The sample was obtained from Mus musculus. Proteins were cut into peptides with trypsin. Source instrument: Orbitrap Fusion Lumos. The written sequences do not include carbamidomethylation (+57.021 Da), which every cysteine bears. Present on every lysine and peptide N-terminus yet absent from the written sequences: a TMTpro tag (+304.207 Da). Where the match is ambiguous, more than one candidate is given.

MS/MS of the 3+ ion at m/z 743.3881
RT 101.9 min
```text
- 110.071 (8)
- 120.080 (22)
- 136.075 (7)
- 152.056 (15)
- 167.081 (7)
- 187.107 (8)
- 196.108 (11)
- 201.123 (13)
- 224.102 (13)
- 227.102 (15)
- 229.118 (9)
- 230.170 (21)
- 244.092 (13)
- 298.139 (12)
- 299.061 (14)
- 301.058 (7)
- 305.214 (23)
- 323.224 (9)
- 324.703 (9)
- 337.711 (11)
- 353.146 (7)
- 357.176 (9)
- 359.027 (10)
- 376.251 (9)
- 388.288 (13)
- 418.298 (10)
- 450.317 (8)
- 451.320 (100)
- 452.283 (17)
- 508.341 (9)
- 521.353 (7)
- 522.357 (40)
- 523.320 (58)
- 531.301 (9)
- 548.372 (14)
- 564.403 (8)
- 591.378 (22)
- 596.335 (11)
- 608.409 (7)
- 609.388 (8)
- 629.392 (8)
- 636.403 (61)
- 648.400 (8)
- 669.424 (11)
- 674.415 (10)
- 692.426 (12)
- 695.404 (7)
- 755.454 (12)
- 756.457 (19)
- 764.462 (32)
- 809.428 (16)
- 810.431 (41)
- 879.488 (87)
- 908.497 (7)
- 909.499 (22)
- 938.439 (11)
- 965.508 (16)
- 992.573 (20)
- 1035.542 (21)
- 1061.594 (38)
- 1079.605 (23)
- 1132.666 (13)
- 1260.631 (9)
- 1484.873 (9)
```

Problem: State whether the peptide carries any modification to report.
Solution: Yes, this peptide has phosphorylation on S8.

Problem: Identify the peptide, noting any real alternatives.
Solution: AYGVDVGS[Phospho]PEISFAK
How sure: almost certain

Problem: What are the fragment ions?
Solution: y1 at 451.320 | y2 at 522.357 | y3 at 669.424 | y4 at 756.457 | b1 at 376.251 | b3 at 596.335 | b4 at 695.404 | b5 at 810.431 | b6 at 909.499 | b8-H3PO4 at 1035.542 | imm(F) at 120.080 | imm(Y) at 136.075 | cleaved tag at 305.214